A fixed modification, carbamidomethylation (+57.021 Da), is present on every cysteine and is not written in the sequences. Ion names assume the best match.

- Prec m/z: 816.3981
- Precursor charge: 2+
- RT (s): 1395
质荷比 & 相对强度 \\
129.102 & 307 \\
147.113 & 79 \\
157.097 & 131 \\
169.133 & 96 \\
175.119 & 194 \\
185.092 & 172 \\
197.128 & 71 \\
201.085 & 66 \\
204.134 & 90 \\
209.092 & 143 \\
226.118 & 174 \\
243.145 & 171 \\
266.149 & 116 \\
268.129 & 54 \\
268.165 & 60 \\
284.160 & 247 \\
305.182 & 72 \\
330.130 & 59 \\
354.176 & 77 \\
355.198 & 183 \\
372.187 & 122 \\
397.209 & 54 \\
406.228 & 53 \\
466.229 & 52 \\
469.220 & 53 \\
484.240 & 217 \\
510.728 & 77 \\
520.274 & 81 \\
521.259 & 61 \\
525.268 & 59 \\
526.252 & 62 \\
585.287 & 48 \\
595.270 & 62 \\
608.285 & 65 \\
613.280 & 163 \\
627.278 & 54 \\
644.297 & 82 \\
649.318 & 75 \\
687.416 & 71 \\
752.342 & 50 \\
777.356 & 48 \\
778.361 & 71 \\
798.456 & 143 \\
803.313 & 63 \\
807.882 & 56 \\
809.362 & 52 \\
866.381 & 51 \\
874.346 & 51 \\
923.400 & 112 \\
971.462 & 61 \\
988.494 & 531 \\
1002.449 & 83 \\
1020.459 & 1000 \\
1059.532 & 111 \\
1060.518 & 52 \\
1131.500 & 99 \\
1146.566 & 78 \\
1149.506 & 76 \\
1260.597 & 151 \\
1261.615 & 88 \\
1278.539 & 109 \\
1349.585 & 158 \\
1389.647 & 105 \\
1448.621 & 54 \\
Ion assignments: y1-H2O = 129.10, y1 = 147.11, y2 = 204.13, b2-NH3 = 226.12, b2 = 243.15, y3 = 305.18, b3-H2O = 354.18, b3 = 372.19, y4 = 406.23, y5 = 520.27, y10-H2O++ = 521.26, b6-NH3 = 627.28, b6 = 644.30, y6 = 649.32, y7 = 778.36, prec-NH3++ = 807.88, y9-NH3 = 971.46, y9 = 988.49, y10 = 1059.53, y11 = 1146.57, y12 = 1260.60, y13 = 1389.65
Leading candidate: NKENSAPLEENTTGK [high]
Formula: C66H110N20O28
Theoretical neutral mass: 1630.7798 Da
Protein's organism: Homo sapiens
Measured neutral mass: 1630.782 Da
Order taken from the database: N1-K2, P7-L8
Probably mixed in: SPVAEEPGGGGSSSSEAK [z=2] - b2 = 185.09, b3 = 284.16, b4 = 355.20, b5 = 484.24, y6 = 608.29, b6 = 613.28, y8 = 752.34, y9 = 809.36, y10 = 866.38, y11 = 923.40, y12 = 1020.46, y13 = 1149.51, y14 = 1278.54, y15 = 1349.59

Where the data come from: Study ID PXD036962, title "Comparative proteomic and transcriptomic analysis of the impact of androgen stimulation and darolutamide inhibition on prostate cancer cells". Species of origin: Homo sapiens. Recorded for this sample: strain: VCaP; material: prostate cancer cell line. The peptides come from proteins digested with trypsin. Acquisition: HCD on Q Exactive Plus.